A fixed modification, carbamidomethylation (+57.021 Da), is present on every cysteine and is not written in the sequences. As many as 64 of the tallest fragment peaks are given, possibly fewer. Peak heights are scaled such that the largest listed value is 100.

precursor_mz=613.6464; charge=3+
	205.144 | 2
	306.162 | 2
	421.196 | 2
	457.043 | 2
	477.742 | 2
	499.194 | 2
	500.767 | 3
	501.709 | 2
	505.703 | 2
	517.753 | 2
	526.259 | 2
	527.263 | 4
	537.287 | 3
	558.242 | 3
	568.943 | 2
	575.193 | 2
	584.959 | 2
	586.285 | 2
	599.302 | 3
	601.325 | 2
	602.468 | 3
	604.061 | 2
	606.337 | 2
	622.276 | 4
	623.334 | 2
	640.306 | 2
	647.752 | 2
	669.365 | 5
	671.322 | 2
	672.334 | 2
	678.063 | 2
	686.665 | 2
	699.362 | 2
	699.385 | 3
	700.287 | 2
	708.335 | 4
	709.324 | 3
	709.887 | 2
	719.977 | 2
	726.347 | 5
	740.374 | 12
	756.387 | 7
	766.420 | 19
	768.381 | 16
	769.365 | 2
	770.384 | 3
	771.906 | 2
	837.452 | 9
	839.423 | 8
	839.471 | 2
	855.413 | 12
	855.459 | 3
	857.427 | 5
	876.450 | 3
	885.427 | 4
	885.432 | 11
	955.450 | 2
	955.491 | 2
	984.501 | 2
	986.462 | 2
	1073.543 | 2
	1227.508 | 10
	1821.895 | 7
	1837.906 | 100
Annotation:
ion	m/z
y(5)	558.242
y(6)	671.322
y(7)	768.381
y(8)	855.413
y(9)(2+)	477.742
y(14)(2+)	740.374
y(17)(2+)	876.450
b(6)	586.285
b(7)	699.362
b(8)	756.387
b(9)	885.432
b(10)	984.501
b(11)-H2O(2+)	527.263
internal PLHCGG	622.276
Peptide matches:
1. SSGKPELGEVSPLHCGGK - 0.90
Modified residues: only the fixed ones | Chemical formula: C77H127N23O27S | Share of listed intensity explained: 24% | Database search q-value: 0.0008 | Order not shown by the fragments: S2-K4, P5-E6, H14-K18

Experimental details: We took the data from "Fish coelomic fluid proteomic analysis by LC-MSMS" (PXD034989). Sample conditions: organism: Oncorhynchus mykiss. Digestion of the proteins employed trypsin. Acquisition instrument: timsTOF Pro.